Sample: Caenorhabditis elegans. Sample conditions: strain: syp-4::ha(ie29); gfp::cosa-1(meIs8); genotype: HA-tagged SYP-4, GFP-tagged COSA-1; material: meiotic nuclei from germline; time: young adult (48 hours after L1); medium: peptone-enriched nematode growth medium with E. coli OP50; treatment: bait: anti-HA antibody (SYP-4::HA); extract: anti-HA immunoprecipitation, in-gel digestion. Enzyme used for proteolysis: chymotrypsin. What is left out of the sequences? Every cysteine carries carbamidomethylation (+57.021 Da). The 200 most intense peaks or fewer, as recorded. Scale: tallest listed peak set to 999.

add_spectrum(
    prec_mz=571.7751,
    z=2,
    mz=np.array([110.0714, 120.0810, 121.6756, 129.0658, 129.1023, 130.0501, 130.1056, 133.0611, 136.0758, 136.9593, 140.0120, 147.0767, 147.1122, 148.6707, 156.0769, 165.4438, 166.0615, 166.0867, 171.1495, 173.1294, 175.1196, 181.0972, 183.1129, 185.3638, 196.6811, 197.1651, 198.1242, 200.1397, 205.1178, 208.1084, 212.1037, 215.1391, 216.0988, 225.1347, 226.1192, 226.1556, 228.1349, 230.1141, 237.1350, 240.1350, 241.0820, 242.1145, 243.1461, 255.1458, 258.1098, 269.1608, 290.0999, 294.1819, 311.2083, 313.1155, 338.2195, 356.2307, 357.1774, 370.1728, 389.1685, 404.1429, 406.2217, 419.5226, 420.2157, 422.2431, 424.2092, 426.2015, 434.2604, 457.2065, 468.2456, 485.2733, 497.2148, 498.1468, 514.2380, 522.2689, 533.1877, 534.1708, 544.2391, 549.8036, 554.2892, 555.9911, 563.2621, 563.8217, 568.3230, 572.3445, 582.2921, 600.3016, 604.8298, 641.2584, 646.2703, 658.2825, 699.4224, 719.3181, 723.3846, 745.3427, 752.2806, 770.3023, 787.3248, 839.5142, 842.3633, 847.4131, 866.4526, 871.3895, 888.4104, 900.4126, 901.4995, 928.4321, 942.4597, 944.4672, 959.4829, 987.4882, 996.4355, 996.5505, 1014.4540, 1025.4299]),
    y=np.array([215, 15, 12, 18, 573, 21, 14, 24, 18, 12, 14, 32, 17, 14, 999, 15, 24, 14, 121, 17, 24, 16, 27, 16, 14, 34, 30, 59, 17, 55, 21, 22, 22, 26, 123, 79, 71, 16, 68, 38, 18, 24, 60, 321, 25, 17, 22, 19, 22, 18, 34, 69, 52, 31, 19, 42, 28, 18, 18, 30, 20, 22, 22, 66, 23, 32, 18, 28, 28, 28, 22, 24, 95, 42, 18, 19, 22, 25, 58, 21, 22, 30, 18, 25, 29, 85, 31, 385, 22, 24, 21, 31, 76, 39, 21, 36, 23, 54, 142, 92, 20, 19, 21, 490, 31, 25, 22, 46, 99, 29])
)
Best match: KNLENSSDVH - near certain, 99%
Modifications: none
Theoretical neutral mass: 1141.5364 Da
Mass error: -0.6 ppm
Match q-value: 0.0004
Protein: Synaptonemal complex protein 4 (syp-4, Q9N5K3)
Position in protein: 160-169
Species: Caenorhabditis elegans
Observed mass: 1141.536 Da
Cleavage: one end was not made by the enzyme
Residues the ladder does not order: none
Assignments: 110.0714 (immonium H), 156.0769 (y1), 200.1397 (internal NL-CO), 225.1347 (b2-H2O), 226.1192 (b2-NH3), 228.1349 (internal NL), 237.1350 (y2-H2O), 243.1461 (b2), 255.1458 (y2), 290.0999 (internal SSD), 338.2195 (b3-H2O), 356.2307 (b3), 357.1774 (internal NLE), 370.1728 (y3), 389.1685 (internal SSDV), 404.1429 (internal NSSD), 457.2065 (y4), 468.2456 (b4-NH3), 485.2733 (b4), 544.2391 (y5), 563.2621 (parent-NH3++), 582.2921 (b5-NH3), 641.2584 (y6-NH3), 658.2825 (y6), 770.3023 (y7-NH3), 787.3248 (y7), 871.3895 (b8-NH3), 888.4104 (b8), 900.4126 (y8), 996.4355 (y9-H2O), 1014.4540 (y9)